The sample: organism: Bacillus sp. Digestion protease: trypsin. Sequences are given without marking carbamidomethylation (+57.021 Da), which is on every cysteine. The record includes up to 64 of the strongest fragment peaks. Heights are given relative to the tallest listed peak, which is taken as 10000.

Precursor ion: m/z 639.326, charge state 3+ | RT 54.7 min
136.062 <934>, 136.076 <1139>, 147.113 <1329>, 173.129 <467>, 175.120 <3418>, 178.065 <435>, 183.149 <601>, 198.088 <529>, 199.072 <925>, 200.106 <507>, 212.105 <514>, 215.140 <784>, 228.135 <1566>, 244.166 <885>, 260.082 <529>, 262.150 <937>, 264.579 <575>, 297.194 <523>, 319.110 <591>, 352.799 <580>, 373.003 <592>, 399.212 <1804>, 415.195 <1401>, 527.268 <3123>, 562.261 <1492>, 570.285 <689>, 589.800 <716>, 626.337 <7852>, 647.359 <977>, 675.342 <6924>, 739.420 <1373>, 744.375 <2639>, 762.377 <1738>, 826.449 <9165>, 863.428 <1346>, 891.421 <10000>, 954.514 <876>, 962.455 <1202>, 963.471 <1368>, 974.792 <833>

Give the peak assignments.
[(175.120, "y1"), (262.150, "y2"), (399.212, "y3"), (200.106, "y3++"), (527.268, "y4"), (626.337, "y5"), (739.420, "y6"), (826.449, "y7"), (954.514, "y8"), (415.195, "b3"), (562.261, "b4"), (675.342, "b5"), (762.377, "b6"), (891.421, "b7"), (962.455, "b8"), (744.375, "b6-H2O"), (863.428, "a7"), (228.135, "int(VQ)")]

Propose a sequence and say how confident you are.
{"REEFLSEAQSLVQHSR": "99%"}

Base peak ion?
The m/z 891.421 peak is b7, meaning the first 7 residues (REEFLSE), charge 1+.

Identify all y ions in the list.
y1, y2, y3, y4, y5, y6, y7 and y8.

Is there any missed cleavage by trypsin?
1, C-terminal to R1.